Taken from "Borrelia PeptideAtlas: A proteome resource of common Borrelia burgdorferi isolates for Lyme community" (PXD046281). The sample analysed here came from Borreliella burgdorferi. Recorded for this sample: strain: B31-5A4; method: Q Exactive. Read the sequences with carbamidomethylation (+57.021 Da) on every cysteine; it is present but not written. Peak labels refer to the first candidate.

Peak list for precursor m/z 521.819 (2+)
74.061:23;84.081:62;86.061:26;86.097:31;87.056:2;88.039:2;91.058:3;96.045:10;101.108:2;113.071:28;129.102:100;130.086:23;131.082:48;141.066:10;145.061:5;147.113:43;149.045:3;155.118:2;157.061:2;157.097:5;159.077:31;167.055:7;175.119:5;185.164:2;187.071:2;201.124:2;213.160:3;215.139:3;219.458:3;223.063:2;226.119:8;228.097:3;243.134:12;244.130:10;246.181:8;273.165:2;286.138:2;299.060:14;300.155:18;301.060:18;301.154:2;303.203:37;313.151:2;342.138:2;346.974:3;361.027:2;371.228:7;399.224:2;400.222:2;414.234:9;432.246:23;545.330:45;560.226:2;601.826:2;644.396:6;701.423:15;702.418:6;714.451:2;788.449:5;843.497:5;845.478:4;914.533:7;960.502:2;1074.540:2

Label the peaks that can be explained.
imm K-NH3 84.081
imm L/I 86.097
imm K 101.108
y1-H2O+ 129.102
y1-NH3+ 130.086
y1+ 147.113
y2-NH3+ 201.124
a2+ 215.139
b2+ 243.134
y5++ 273.165
int. N[Deamidated]VA 286.138
int. LN[Deamidated]VA 399.224
y4-H2O+ 414.234
y4+ 432.246
y5+ 545.330

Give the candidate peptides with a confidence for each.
{"LEVRLN[Deamidated]VAK": "fairly high, 95%"}